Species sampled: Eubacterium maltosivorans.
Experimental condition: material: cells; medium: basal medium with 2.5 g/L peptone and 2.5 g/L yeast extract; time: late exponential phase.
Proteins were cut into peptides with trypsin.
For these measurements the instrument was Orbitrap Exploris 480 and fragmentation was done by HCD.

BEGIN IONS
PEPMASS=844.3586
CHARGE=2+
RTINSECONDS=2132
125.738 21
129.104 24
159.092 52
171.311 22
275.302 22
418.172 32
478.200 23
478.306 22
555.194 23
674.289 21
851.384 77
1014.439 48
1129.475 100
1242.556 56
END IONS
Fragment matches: 851.384 y8 | 1014.439 y9 | 1129.475 y10 | 1242.556 y11 | 159.092 imm. W
Putative IDs:
- SGDWLDYGWCSATAR (90%)
Precursor error: -4.1 ppm
Bond coverage: 4 of 14
Species: Eubacterium maltosivorans
Measured neutral mass: 1686.703 Da
Order taken from the database: S1-W4, G8-R15